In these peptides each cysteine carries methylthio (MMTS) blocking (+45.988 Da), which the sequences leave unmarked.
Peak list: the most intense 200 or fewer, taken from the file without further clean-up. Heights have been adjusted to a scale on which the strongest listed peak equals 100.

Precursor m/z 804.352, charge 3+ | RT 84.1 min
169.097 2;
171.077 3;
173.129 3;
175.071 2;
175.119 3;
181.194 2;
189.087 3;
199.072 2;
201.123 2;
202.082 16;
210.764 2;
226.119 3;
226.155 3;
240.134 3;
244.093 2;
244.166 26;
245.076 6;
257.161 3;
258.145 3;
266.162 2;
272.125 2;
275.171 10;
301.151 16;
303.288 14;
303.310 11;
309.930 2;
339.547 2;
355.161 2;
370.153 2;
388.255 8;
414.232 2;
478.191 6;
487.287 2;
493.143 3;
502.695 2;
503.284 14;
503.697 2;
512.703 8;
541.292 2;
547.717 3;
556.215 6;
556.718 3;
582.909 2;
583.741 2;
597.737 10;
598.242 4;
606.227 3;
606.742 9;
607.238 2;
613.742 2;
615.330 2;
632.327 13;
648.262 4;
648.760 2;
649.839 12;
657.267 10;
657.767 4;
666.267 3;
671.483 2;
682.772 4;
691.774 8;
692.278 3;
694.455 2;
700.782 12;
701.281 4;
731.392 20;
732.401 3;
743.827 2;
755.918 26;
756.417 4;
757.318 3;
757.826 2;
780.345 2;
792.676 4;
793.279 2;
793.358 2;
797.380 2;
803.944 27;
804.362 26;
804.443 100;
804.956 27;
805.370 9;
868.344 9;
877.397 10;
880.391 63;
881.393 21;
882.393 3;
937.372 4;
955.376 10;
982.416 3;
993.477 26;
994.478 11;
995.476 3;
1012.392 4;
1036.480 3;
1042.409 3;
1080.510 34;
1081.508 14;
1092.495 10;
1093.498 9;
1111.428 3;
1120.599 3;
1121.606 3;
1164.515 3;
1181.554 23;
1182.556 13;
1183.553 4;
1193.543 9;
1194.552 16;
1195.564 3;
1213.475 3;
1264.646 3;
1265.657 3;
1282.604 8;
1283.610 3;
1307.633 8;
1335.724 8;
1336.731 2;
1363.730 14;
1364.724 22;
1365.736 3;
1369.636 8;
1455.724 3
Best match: HKDNEDESSSTTSLCVEDIQK
Chance of being right: 99%
Modifications: only the fixed ones
Formula: C95H155N27O42S2
Theoretical neutral mass: 2410.0264 Da
Cleavages seen: 15 of 20
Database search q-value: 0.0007
Protein: Lymphocyte-specific helicase (Hells, Q60848)
Protein positions: 138-158
Species: Mus musculus
Stretches of unproven order: H1-K2, D3-D6, Q20-K21
Fragment ions: 880.391 -> y7, 1080.510 -> y9, 993.477 -> y8, 1181.554 -> y10, 881.393 -> y7 M+1, 731.392 -> y6, 1081.508 -> y9 M+1, 503.284 -> y4, 1182.556 -> y10 M+1, 632.327 -> y5, 700.782 -> b13-H2O++, 994.478 -> y8 M+1, 275.171 -> y2, 657.267 -> b12-H2O++, 955.376 -> b8, 868.344 -> b7, 606.742 -> b11-H2O++, 1369.636 -> y12, 388.255 -> y3, 512.703 -> b9-H2O++, 1282.604 -> y11, 478.191 -> b8++, 245.076 -> internal ED, 556.215 -> b10-H2O++, 1183.553 -> y10 M+2, 701.281 -> b13-H2O++ M+1, 657.767 -> b12-H2O++ M+1, 1012.392 -> b18++, 937.372 -> b8-H2O, 189.087 -> internal ST, 257.161 -> y2-H2O, 1283.610 -> y11 M+1, 882.393 -> y7 M+2, 556.718 -> b10-H2O++ M+1, 995.476 -> y8 M+2, 258.145 -> y2-NH3, 1042.409 -> b9, 171.077 -> internal ST-H2O, 173.129 -> internal SL-CO, 732.401 -> y6 M+1, 666.267 -> b12++, 493.143 -> internal CVED, 1111.428 -> b10-H2O, 757.318 -> b14-H2O++, 201.123 -> internal SL, 757.826 -> b14-H2O++ M+1, 175.071 -> internal SS, 370.153 -> b6++, 244.093 -> internal NE, 266.162 -> b2, 607.238 -> b11-H2O++ M+1

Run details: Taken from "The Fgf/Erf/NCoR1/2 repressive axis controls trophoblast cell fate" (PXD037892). Species: Mus musculus. Recorded for this sample: strain: TSGFP trophoblast stem cell line; material: trophoblast stem cells; genotype: Tbl1x-3xFlag overexpression; treatment: PD0325901; dose: 3 µM; extract: anti-FLAG co-immunoprecipitation of nuclear extract, on-bead digest; method: Q Exactive HF. Protease for the digest: trypsin. Fragmentation technique: HCD.